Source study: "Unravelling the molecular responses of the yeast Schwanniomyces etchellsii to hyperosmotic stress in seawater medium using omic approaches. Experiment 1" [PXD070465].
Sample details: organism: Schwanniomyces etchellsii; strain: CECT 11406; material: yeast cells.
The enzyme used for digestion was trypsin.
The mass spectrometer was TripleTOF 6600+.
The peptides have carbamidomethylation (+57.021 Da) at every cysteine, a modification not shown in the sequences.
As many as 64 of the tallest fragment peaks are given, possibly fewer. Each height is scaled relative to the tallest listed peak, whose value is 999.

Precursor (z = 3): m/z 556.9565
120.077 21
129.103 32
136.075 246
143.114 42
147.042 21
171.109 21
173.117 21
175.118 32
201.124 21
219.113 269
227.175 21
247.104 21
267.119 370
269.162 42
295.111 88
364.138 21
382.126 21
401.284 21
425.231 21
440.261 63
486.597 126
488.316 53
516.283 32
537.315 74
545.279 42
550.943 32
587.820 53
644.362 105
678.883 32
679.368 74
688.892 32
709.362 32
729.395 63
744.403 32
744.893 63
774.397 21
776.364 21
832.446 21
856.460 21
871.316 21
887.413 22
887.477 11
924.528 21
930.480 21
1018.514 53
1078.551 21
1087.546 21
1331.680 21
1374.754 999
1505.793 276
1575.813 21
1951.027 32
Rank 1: YMSLRPFGNDSILR - almost certain
Elemental formula: C74H117N21O21S
Backbone bonds with an ion: 9 of 13
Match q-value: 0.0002
Precursor neutral mass: 1667.848 Da
Residues whose order the peaks leave open: P6-F7, G8-D10
Peak identities:
1374.754 → y12
267.119 → a2
1505.793 → y13
136.075 → Y immonium
644.362 → y11²⁺
295.111 → b2
679.368 → y12-NH3²⁺
744.893 → y13-NH3²⁺
488.316 → y4
587.820 → y10²⁺
1018.514 → y9
175.118 → y1
550.943 → precursor-H2O³⁺
678.883 → y12-H2O²⁺
744.403 → y13-H2O²⁺
201.124 → internal SL
227.175 → internal IL
364.138 → b3-H2O
401.284 → y3
774.397 → y7